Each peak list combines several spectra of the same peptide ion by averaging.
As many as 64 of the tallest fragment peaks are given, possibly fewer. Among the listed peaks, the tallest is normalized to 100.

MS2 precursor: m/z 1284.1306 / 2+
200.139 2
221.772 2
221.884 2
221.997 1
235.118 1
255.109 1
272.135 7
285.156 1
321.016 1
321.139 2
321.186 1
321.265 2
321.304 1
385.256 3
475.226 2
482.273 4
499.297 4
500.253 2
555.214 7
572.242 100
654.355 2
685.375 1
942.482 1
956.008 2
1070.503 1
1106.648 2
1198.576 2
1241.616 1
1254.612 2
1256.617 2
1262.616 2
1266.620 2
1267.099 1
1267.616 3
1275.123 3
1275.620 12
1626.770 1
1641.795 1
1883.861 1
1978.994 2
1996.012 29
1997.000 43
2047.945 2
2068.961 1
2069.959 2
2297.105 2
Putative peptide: RDNADPSGLGNTLGWAWAWPLNR 0.90
Protein match: Formate dehydrogenase-O major subunit (fdoG, P32176) | Residues: 754-776 | Taxon: Escherichia coli
Annotation: 255.11 -> b2-NH3 | 272.14 -> b2 | 285.16 -> int. LGN | 482.27 -> y4-NH3 | 499.30 -> y4 | 555.21 -> b5-NH3 | 572.24 -> b5 | 685.38 -> y5 | 942.48 -> y7 | 1256.62 -> y10 | 1275.12 -> parent-H2O^2 | 1275.62 -> parent-NH3^2 | 1978.99 -> y18-NH3 | 1996.01 -> y18 | 1997.00 -> y18 M+1 | 2068.96 -> b19 | 2069.96 -> b19 M+1

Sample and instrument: Species sampled: Escherichia coli. How were the ions fragmented? By HCD.